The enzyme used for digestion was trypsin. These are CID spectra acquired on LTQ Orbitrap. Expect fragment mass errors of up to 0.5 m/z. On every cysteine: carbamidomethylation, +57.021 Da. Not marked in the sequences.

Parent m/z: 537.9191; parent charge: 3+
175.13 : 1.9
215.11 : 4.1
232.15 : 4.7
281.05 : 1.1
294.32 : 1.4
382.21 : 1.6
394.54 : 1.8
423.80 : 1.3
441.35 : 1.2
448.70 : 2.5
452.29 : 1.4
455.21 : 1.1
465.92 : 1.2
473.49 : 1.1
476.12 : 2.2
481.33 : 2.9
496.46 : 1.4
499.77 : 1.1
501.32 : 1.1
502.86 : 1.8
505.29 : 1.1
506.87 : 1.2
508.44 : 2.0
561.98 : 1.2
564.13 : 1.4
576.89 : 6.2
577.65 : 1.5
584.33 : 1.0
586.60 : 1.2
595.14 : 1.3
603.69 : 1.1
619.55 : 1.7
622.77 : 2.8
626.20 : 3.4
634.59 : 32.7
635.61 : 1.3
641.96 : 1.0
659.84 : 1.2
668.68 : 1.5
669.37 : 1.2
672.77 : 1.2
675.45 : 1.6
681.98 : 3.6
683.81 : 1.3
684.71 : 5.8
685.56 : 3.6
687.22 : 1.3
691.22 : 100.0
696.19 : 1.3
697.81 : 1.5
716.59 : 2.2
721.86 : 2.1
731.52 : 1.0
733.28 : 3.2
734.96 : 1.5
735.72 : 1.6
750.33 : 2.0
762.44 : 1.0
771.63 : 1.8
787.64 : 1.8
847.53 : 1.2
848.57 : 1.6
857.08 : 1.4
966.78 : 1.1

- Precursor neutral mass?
  1610.735 Da. Working: subtract the proton mass 1.00728 from the m/z, then multiply by 3.

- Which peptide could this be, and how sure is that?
  ACLDDSYAGGEGLKR [0.99]

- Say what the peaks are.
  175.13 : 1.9 n/a
215.11 : 4.1 n/a
232.15 : 4.7 b2+
281.05 : 1.1 n/a
294.32 : 1.4 n/a
382.21 : 1.6 n/a
394.54 : 1.8 n/a
423.80 : 1.3 n/a
441.35 : 1.2 n/a
448.70 : 2.5 b8++
452.29 : 1.4 n/a
455.21 : 1.1 n/a
465.92 : 1.2 n/a
473.49 : 1.1 n/a
476.12 : 2.2 y9++
481.33 : 2.9 n/a
496.46 : 1.4 n/a
499.77 : 1.1 n/a
501.32 : 1.1 n/a
502.86 : 1.8 n/a
505.29 : 1.1 n/a
506.87 : 1.2 n/a
508.44 : 2.0 n/a
561.98 : 1.2 n/a
564.13 : 1.4 n/a
576.89 : 6.2 y11++
577.65 : 1.5 n/a
584.33 : 1.0 n/a
586.60 : 1.2 n/a
595.14 : 1.3 n/a
603.69 : 1.1 n/a
619.55 : 1.7 n/a
622.77 : 2.8 n/a
626.20 : 3.4 n/a
634.59 : 32.7 y12++
635.61 : 1.3 n/a
641.96 : 1.0 n/a
659.84 : 1.2 n/a
668.68 : 1.5 n/a
669.37 : 1.2 n/a
672.77 : 1.2 n/a
675.45 : 1.6 n/a
681.98 : 3.6 y13-H2O++
683.81 : 1.3 n/a
684.71 : 5.8 n/a
685.56 : 3.6 n/a
687.22 : 1.3 n/a
691.22 : 100.0 y13++
696.19 : 1.3 n/a
697.81 : 1.5 n/a
716.59 : 2.2 y7+
721.86 : 2.1 n/a
731.52 : 1.0 n/a
733.28 : 3.2 n/a
734.96 : 1.5 n/a
735.72 : 1.6 n/a
750.33 : 2.0 n/a
762.44 : 1.0 n/a
771.63 : 1.8 n/a
787.64 : 1.8 n/a
847.53 : 1.2 n/a
848.57 : 1.6 n/a
857.08 : 1.4 n/a
966.78 : 1.1 n/a